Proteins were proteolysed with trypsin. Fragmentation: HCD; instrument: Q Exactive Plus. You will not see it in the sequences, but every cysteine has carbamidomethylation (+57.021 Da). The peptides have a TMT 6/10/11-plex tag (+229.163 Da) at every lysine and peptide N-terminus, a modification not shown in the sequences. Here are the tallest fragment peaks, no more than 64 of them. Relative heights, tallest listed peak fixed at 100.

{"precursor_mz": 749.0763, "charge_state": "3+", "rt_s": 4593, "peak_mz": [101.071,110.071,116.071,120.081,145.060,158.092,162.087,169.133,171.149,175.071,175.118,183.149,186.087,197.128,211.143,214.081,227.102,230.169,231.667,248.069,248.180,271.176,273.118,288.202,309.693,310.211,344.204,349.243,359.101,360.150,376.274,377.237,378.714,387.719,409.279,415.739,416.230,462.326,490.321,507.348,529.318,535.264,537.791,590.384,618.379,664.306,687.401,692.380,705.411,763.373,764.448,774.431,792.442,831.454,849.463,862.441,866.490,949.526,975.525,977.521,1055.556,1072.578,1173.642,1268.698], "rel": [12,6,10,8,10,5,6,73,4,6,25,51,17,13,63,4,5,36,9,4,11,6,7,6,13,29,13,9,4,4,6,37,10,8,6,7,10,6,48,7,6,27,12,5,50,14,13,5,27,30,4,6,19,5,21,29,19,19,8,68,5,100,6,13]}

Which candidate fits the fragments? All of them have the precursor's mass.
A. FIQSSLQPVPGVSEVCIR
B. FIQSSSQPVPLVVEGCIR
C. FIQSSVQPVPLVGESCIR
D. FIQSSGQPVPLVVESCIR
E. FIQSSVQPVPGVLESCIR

D, FIQSSGQPVPLVVESCIR.

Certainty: 99%
Ion assignments: y1 at 175.12, y2 at 288.20, y4 at 535.26, y5 at 664.31, y6 at 763.37, y7 at 862.44, y8 at 975.53, y9 at 1072.58, y11 at 1268.70, b1 at 377.24, b2 at 490.32, b3 at 618.38, b4 at 705.41, b5 at 792.44, b6 at 849.46, b7 at 977.52, b9 at 1173.64, y1-NH3 at 158.09, y2-NH3 at 271.18, y9-NH3 at 1055.56, b4-H2O at 687.40, b5-H2O at 774.43, b6-H2O at 831.45, a1 at 349.24, a2 at 462.33, a3 at 590.38, a5 at 764.45, a7 at 949.53, int. SG at 145.06, int. PV-CO at 169.13, int. SS at 175.07, int. PL-CO at 183.15, int. GQ at 186.09, int. PV at 197.13, int. PL at 211.14, int. SC at 248.07, int. SGQ at 273.12, int. VPL at 310.21, int. QSSG at 360.15, int. VPLV at 409.28, Q immonium at 101.07, F immonium at 120.08, intact tag at 230.17